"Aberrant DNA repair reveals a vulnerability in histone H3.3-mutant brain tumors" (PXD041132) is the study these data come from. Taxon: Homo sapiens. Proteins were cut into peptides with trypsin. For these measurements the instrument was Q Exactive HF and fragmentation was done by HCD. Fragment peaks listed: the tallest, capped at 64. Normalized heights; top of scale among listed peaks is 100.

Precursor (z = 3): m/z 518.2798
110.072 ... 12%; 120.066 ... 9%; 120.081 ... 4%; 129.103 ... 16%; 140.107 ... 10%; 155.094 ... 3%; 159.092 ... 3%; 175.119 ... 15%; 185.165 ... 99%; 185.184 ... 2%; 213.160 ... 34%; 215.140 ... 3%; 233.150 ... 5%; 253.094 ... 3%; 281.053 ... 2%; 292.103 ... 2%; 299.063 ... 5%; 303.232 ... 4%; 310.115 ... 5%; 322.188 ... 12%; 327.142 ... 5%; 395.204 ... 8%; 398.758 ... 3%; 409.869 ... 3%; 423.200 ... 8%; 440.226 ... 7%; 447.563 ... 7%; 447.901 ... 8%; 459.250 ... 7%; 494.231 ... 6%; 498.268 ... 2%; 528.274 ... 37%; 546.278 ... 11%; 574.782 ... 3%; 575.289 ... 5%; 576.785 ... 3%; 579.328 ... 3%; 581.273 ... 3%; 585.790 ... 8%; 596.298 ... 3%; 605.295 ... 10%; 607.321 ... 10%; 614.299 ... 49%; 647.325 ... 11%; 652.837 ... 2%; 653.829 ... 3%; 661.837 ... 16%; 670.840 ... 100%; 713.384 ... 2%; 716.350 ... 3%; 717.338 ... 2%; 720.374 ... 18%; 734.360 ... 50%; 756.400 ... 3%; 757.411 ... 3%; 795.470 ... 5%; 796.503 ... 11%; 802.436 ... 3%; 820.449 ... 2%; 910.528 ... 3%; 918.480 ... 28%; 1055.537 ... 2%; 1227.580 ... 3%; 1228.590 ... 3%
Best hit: LVIGDHK[Propionyl]STSHFR
Certainty: very likely, 90%
Mods: propionylation on K7; Calculated mass: 1551.8158 Da; Explained intensity: 80%; Backbone bonds with an ion: 12 of 12; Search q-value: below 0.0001; From protein: Small acidic protein (SMAP, O00193); Observed mass: 1551.818 Da; Order not shown by the fragments: none
Fragment assignments:
110.072 ... 12% "imm. H"; 120.066 ... 9% "?"; 120.081 ... 4% "imm. F"; 129.103 ... 16% "?"; 140.107 ... 10% "?"; 155.094 ... 3% "?"; 159.092 ... 3% "?"; 175.119 ... 15% "y1"; 185.165 ... 99% "a2"; 185.184 ... 2% "?"; 213.160 ... 34% "b2"; 215.140 ... 3% "?"; 233.150 ... 5% "?"; 253.094 ... 3% "int DH"; 281.053 ... 2% "?"; 292.103 ... 2% "?"; 299.063 ... 5% "?"; 303.232 ... 4% "?"; 310.115 ... 5% "int GDH"; 322.188 ... 12% "y2"; 327.142 ... 5% "?"; 395.204 ... 8% "?"; 398.758 ... 3% "?"; 409.869 ... 3% "y10^3"; 423.200 ... 8% "int IGDH"; 440.226 ... 7% "?"; 447.563 ... 7% "y11^3"; 447.901 ... 8% "y11^3 13C"; 459.250 ... 7% "y3"; 494.231 ... 6% "?"; 498.268 ... 2% "?"; 528.274 ... 37% "y8^2"; 546.278 ... 11% "y4"; 574.782 ... 3% "?"; 575.289 ... 5% "?"; 576.785 ... 3% "y9-H2O^2"; 579.328 ... 3% "?"; 581.273 ... 3% "?"; 585.790 ... 8% "y9^2"; 596.298 ... 3% "?"; 605.295 ... 10% "y10-H2O^2"; 607.321 ... 10% "b11-H2O^2"; 614.299 ... 49% "y10^2"; 647.325 ... 11% "y5"; 652.837 ... 2% "?"; 653.829 ... 3% "?"; 661.837 ... 16% "y11-H2O^2"; 670.840 ... 100% "y11^2"; 713.384 ... 2% "?"; 716.350 ... 3% "y6-H2O"; 717.338 ... 2% "y6-NH3"; 720.374 ... 18% "y12^2"; 734.360 ... 50% "y6"; 756.400 ... 3% "?"; 757.411 ... 3% "?"; 795.470 ... 5% "?"; 796.503 ... 11% "?"; 802.436 ... 3% "?"; 820.449 ... 2% "?"; 910.528 ... 3% "?"; 918.480 ... 28% "y7"; 1055.537 ... 2% "y8"; 1227.580 ... 3% "y10"; 1228.590 ... 3% "y10 13C"